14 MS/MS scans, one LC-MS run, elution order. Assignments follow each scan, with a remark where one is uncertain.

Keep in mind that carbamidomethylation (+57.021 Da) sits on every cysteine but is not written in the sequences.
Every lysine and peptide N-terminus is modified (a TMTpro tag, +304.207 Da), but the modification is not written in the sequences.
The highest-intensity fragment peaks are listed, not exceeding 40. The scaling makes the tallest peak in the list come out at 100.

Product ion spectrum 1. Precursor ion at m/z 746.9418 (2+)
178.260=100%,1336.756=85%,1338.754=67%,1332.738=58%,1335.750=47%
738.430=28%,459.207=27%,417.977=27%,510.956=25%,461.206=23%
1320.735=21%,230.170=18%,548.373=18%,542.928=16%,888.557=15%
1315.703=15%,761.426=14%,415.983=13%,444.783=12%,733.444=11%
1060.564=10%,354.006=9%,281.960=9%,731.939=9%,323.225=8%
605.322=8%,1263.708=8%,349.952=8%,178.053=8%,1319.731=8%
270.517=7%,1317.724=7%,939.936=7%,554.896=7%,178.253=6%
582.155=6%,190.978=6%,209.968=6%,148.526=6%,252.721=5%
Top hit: GAGDRPSPK
Confidence in the match: fairly high, 90%
Labelled peaks: 444.783: y5^2, 548.373: y2, 605.322: b4, 738.430: prec-NH3^2, 761.426: b5, 888.557: y5

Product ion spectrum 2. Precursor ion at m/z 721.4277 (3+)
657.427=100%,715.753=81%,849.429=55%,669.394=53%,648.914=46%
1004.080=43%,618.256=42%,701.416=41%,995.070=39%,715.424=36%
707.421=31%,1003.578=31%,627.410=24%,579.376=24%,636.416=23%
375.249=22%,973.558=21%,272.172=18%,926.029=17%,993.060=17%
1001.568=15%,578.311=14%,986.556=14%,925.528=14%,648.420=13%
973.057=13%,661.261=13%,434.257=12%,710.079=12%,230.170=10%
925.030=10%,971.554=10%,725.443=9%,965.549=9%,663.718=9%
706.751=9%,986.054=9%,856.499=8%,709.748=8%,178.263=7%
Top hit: ESAAADKRPTVRPR
Confidence in the match: fairly high, 90%
Labelled peaks: 272.172: y2, 434.257: b1, 648.420: y8-H2O^2, 648.914: y8-NH3^2, 657.427: y8^2, 715.424: prec-H2O^3, 715.753: prec-NH3^3, 725.443: y6, 849.429: b6, 856.499: y13-NH3^2

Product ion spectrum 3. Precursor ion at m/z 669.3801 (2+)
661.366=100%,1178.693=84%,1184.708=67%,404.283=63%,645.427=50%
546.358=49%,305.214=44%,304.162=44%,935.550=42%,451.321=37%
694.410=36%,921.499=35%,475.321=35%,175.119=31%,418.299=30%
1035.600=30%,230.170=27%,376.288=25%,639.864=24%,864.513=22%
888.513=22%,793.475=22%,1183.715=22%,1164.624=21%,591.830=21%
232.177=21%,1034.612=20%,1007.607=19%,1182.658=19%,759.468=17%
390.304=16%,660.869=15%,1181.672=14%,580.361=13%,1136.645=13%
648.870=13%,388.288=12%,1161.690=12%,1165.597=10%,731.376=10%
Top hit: FRPSLEER
Confidence in the match: fairly high, 90%
Labelled peaks: 175.119: y1, 304.162: y2, 305.214: whole tag, 660.869: prec-NH3^2, 888.513: b5-NH3, 1034.612: b6

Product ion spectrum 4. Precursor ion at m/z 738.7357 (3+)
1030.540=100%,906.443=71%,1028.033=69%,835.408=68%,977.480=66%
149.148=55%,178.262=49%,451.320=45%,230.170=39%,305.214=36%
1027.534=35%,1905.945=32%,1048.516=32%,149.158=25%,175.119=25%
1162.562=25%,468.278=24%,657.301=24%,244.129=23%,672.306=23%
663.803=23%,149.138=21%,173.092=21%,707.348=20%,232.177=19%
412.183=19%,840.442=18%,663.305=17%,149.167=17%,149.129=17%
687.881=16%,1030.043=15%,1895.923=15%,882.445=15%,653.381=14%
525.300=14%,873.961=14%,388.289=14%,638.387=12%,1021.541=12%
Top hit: YGISDECKSDK
Confidence in the match: fairly high, 90%
Labelled peaks: 305.214: whole tag, 451.320: y1, 468.278: b1, 525.300: b2, 638.387: b3, 653.381: y3, 687.881: y6^2, 840.442: b5, 873.961: y10^2, 882.445: b10^2

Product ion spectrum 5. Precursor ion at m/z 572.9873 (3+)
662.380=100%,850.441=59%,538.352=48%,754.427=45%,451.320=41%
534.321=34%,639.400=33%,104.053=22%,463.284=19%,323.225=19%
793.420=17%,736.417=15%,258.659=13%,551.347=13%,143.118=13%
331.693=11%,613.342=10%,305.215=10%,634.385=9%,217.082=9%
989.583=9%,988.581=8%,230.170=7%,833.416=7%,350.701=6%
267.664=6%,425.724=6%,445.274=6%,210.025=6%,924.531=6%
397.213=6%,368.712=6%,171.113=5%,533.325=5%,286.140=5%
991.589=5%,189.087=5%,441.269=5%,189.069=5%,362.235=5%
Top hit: GTAQMGIDTSK
Confidence in the match: high, 99%
Labelled peaks: 104.053: immonium M, 143.118: int. GI-CO, 171.113: int. GI, 189.069: int. MG, 189.087: int. TS, 217.082: int. DT, 286.140: int. GID, 305.215: whole tag, 362.235: b1, 368.712: y4-H2O^2, 445.274: b2-H2O, 451.320: y1, 463.284: b2, 534.321: b3, 538.352: y2, 634.385: a4, 639.400: y3, 662.380: b4, 736.417: y4-H2O, 754.427: y4, 793.420: b5, 833.416: b6-NH3, 850.441: b6, 924.531: y6

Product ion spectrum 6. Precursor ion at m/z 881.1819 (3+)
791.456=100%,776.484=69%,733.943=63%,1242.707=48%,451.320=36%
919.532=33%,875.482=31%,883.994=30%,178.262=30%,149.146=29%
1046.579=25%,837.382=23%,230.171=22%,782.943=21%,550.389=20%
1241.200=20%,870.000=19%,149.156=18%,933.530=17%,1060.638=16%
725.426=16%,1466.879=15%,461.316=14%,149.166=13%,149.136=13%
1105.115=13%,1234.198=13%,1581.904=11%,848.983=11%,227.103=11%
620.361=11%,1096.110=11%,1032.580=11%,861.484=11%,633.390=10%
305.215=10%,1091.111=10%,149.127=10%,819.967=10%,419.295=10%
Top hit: RPLRPQVVTDDGQVPEVK
Confidence in the match: fairly high, 90%
Labelled peaks: 227.103: int. PE, 305.215: whole tag, 451.320: y1, 461.316: b1, 550.389: y2, 725.426: b10-NH3^2, 733.943: b10^2, 776.484: y4, 782.943: b11-NH3^2, 791.456: b11^2, 819.967: b12^2, 875.482: b13-NH3^2, 883.994: b13^2, 933.530: b14^2, 1046.579: b16^2, 1060.638: y7, 1091.111: y17^2, 1096.110: b17^2, 1466.879: b10, 1581.904: b11

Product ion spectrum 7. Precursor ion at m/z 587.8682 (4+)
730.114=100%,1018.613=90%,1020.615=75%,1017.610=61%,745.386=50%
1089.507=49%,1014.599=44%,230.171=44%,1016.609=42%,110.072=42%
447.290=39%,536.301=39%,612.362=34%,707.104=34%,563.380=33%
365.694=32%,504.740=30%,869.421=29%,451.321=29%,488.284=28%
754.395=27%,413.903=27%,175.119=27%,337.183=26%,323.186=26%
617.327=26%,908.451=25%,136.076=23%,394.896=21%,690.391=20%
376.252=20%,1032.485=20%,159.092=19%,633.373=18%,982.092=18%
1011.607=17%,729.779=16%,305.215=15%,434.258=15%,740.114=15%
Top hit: EKELDELKK
Confidence in the match: medium, 80%
Not ruled out: EEIKDEKIK [very low, 10%]
The evidence is split between these peptides.
Labelled peaks for the first candidate: 305.215: whole tag, 434.258: b1, 451.321: y1, 563.380: y4^2, 612.362: b5^2

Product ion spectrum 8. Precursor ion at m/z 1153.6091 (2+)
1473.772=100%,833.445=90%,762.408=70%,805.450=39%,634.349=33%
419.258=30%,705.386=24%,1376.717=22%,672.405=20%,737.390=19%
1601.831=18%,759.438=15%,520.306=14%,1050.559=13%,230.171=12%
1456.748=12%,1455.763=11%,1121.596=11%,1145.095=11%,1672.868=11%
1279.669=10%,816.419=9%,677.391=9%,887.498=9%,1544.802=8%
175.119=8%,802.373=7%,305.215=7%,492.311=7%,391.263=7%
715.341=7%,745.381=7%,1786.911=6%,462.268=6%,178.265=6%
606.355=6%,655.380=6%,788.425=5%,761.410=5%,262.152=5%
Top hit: NTNAGAPPGTAYQSPLSLSR
Confidence in the match: high, 99%
Labelled peaks: 175.119: y1, 262.152: y2, 305.215: whole tag, 391.263: a1, 419.258: b1, 462.268: y4, 492.311: a2, 520.306: b2, 606.355: a3, 634.349: b3, 655.380: y6-NH3, 672.405: y6, 677.391: a4, 705.386: b4, 737.390: y14^2, 745.381: b5-NH3, 759.438: y7, 762.408: b5, 805.450: a6, 816.419: b6-NH3, 833.445: b6, 887.498: y8, 1050.559: y9, 1121.596: y10, 1145.095: prec-NH3^2, 1279.669: y12, 1376.717: y13, 1455.763: y14-H2O, 1456.748: y14-NH3, 1473.772: y14, 1544.802: y15, 1601.831: y16, 1672.868: y17, 1786.911: y18

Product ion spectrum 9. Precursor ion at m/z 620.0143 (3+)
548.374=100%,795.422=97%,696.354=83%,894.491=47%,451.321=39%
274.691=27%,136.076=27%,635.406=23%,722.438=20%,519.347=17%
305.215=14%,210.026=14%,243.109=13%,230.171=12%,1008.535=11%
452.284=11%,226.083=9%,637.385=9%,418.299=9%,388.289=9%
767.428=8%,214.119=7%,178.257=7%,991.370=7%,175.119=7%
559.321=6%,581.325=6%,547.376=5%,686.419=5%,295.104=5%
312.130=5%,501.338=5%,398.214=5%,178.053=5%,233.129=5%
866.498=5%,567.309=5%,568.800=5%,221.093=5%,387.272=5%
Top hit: FEDVVNQSSPK
Confidence in the match: high, 99%
Labelled peaks: 214.119: int. VN, 243.109: int. NQ, 274.691: y2^2, 305.215: whole tag, 451.321: y1, 452.284: b1, 548.374: y2, 581.325: b2, 635.406: y3, 696.354: b3, 722.438: y4, 767.428: a4, 795.422: b4, 866.498: a5, 894.491: b5, 1008.535: b6

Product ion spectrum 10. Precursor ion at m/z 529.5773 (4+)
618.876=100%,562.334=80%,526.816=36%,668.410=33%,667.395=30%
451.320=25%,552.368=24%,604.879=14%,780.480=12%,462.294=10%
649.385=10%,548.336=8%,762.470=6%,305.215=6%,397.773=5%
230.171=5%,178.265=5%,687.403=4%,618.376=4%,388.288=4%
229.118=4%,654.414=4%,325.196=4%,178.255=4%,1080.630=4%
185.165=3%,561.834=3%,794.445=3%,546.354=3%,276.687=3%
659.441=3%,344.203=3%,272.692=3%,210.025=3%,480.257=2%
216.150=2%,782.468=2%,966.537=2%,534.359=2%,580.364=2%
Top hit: GKEEALVLDTK
Confidence in the match: high, 99%
Labelled peaks: 229.118: int. LD, 276.687: y2^2, 305.215: whole tag, 325.196: y3-H2O^2, 397.773: b2^2, 451.320: y1, 462.294: b3^2, 526.816: b4^2, 534.359: y2-H2O, 552.368: y2, 562.334: b5^2, 618.876: b6^2, 649.385: y3-H2O, 667.395: y3, 668.410: b7^2, 762.470: y4-H2O, 780.480: y4, 782.468: b9^2

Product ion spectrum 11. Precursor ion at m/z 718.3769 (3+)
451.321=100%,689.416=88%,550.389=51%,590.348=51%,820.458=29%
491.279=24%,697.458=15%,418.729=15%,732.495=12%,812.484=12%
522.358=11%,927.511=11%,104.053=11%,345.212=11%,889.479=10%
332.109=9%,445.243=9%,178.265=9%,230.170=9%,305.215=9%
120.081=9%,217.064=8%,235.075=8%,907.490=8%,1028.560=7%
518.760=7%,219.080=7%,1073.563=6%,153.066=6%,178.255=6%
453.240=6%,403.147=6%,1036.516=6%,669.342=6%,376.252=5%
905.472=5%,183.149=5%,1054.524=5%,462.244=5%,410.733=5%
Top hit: ADVVMSM(+15.99)ATDDFVK
Confidence in the match: high, 98%
Labelled peaks: 104.053: immonium M, 120.081: immonium F, 217.064: int. SM(+15.99)-H2O, 219.080: int. MS, 235.075: int. SM(+15.99), 305.215: whole tag, 332.109: int. TDD, 376.252: b1, 403.147: int. ATDD, 451.321: y1, 491.279: b2, 550.389: y2, 590.348: b3, 689.416: b4, 697.458: y3, 812.484: y4, 820.458: b5, 889.479: b6-H2O, 907.490: b6, 927.511: y5, 1028.560: y6, 1036.516: b7-H2O, 1054.524: b7

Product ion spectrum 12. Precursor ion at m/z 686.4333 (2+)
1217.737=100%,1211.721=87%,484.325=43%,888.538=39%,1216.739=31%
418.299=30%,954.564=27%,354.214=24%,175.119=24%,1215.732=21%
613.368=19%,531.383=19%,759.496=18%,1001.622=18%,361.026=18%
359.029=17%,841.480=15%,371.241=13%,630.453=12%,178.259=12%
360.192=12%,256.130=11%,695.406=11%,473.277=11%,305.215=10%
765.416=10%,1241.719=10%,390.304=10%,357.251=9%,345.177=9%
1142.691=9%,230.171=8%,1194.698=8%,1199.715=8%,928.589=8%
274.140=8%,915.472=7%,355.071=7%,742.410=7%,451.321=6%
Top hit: LIVEELPVR
Confidence in the match: high, 99%
Labelled peaks: 175.119: y1, 305.215: whole tag, 354.214: y3-NH3, 371.241: y3, 390.304: a1, 418.299: b1, 484.325: y4, 531.383: b2, 613.368: y5, 630.453: b3, 742.410: y6, 759.496: b4, 841.480: y7, 888.538: b5, 954.564: y8, 1001.622: b6

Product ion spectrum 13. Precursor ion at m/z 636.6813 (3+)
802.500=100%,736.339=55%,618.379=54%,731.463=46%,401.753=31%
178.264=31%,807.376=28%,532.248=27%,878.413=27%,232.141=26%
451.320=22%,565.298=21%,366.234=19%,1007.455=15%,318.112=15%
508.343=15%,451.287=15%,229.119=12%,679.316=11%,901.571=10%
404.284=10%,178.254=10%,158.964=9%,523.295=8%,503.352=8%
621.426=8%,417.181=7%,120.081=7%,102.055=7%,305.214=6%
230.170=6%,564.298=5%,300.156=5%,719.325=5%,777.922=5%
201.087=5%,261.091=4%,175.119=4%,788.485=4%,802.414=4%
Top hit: VVDLAVEAAGFGQDGR
Confidence in the match: fairly high, 90%
Labelled peaks: 102.055: immonium E, 120.081: immonium F, 175.119: y1, 201.087: int. EA, 229.119: int. DL, 232.141: y2, 300.156: int. DLA, 305.214: whole tag, 404.284: b1, 503.352: b2, 532.248: y5, 618.379: b3, 679.316: y6, 731.463: b4, 736.339: y7, 802.500: b5, 807.376: y8, 878.413: y9, 901.571: b6, 1007.455: y10

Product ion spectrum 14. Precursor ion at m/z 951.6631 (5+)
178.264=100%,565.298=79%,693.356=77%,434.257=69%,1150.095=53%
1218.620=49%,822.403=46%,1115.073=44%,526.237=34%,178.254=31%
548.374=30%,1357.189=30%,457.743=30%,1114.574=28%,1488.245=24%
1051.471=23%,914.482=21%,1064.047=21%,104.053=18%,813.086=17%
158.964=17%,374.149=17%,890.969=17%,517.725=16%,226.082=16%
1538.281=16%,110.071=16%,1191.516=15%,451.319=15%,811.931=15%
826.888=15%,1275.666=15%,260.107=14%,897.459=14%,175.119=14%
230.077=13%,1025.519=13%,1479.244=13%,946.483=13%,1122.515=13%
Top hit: EMQENDASMQNVVFDYLHATAFQGTPLAQAVEGPSENVRR
Confidence in the match: fairly high, 90%
Labelled peaks: 104.053: immonium M, 110.071: immonium H, 175.119: y1, 230.077: int. ND, 260.107: int. MQ, 374.149: int. MQN, 434.257: b1, 457.743: y8^2, 565.298: b2, 693.356: b3, 811.931: y15^2, 822.403: b4, 890.969: y17^2, 897.459: y8-NH3, 914.482: y8, 946.483: y18-NH3^2, 1025.519: y9-H2O, 1051.471: b6, 1064.047: y20^2, 1114.574: y21^2, 1115.073: y21^2 M+1, 1122.515: b7, 1150.095: y22^2, 1191.516: b8-H2O, 1218.620: y23^2, 1479.244: y27-NH3^2

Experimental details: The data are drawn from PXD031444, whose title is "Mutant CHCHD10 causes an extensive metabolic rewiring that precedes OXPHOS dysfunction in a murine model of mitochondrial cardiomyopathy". Sample species: Mus musculus. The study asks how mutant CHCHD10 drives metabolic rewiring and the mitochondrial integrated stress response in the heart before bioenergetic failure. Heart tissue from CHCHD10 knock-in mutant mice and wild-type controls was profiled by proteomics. Conditions of this sample: material: heart. Digest: trypsin. Instrument: Orbitrap Fusion Lumos (fragmentation by HCD).